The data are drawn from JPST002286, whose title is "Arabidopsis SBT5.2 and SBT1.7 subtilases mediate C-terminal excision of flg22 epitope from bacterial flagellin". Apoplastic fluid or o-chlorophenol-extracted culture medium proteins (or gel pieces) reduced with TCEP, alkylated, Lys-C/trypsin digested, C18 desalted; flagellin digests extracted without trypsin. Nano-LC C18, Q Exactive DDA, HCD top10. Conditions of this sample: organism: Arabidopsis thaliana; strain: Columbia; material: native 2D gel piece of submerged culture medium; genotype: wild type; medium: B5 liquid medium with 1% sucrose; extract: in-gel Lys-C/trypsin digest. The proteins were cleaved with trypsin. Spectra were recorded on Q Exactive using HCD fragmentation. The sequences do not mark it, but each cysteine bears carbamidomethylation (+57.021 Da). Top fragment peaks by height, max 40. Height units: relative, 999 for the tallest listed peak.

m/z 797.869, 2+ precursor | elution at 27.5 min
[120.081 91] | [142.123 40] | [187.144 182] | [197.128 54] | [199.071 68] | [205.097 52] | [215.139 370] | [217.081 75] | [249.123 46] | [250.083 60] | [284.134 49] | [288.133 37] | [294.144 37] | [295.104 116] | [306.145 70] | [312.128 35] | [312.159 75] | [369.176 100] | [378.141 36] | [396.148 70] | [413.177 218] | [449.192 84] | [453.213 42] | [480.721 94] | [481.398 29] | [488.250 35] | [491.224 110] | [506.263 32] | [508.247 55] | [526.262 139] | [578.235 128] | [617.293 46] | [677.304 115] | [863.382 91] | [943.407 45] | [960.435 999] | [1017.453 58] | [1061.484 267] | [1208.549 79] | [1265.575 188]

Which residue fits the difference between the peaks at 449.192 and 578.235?
Peak-to-peak difference 129.043; matches glutamate (E), residue mass 129.043.

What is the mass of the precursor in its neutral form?
1593.723 Da, i.e. (m/z − 1.00728) × 2.

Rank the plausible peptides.
  ESIGFTPWVECNR - secure

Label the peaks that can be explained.
120.081: imm F, 199.071: b2-H2O, 205.097: int. GF, 217.081: b2, 249.123: int. FT, 288.133: int. GFT-H2O, 306.145: int. GFT, 369.176: b4-H2O, 449.192: y3, 480.721: y7^2, 578.235: y4, 617.293: b6-H2O, 677.304: y5, 863.382: y6, 943.407: y7-NH3, 960.435: y7, 1061.484: y8, 1208.549: y9, 1265.575: y10

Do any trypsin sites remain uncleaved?
It has none.

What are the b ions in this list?
b2.

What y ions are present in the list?
y3, y4, y5, y6, y7, y8, y9 and y10.